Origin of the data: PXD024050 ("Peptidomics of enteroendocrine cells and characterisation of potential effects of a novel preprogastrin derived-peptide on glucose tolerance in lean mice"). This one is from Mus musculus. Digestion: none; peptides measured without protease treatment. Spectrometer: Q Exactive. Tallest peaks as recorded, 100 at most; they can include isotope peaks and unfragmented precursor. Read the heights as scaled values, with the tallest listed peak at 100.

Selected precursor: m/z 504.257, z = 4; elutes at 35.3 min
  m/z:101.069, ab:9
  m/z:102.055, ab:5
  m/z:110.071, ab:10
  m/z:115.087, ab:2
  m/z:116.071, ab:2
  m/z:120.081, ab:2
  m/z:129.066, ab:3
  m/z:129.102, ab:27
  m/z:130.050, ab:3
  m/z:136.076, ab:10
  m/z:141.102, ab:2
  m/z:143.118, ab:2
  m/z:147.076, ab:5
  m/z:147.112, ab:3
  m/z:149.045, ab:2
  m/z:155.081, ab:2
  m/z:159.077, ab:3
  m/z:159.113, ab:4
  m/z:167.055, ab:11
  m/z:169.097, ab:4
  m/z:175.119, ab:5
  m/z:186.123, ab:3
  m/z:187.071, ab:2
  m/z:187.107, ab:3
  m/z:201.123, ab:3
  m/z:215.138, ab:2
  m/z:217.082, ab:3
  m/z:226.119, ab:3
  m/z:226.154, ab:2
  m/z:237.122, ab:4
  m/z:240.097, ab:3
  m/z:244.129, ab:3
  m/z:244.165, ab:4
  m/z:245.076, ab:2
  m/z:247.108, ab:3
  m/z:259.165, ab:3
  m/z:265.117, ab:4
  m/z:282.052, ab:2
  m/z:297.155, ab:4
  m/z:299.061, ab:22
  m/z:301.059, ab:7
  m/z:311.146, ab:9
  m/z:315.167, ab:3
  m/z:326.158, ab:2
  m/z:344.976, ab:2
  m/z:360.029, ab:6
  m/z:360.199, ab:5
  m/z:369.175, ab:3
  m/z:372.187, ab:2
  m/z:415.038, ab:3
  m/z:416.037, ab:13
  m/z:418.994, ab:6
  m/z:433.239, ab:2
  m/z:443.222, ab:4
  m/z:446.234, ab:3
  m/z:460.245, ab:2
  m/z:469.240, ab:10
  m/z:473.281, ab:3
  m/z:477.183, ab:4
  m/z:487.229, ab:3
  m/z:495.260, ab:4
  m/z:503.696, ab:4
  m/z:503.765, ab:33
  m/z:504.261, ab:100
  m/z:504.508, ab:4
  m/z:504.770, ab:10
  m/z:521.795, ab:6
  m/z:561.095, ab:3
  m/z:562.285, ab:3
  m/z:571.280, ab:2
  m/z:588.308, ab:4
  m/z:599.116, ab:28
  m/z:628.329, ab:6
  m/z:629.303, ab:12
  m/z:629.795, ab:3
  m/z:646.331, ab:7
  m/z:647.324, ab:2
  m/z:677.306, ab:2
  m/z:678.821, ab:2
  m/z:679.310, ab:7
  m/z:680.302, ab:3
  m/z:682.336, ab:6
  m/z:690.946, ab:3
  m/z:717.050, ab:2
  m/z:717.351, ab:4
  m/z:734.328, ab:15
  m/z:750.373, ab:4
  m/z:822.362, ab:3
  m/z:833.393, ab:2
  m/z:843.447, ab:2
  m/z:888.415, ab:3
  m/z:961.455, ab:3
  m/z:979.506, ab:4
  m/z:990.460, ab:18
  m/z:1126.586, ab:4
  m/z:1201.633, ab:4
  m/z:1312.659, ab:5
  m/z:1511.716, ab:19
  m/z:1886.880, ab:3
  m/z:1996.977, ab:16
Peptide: KGEGAQNQGKKGEGAQNQGK (90%)
Chemical formula: C80H136N30O31 | Share of listed intensity explained: 16% | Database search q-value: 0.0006 | From protein: Ribosome-binding protein 1 (Rrbp1, Q99PL5) | Stretches of unproven order: N7-Q8, G9-K11, G12-E13, G14-Q16, N17-G19
Matched peaks: 129.10 y1-H2O, 629.30 y19^3, 101.07 immonium Q, 102.06 immonium E, 1312.66 b13, 297.16 b3-H2O, 1201.63 y12, 1126.59 b11, 169.10 b2-NH3, 443.22 b5, 186.12 b2, 187.11 y2-NH3, 446.23 y4, 147.11 y1, 888.42 y9, 315.17 b3, 571.28 b6, 372.19 b4, 833.39 b17-NH3^2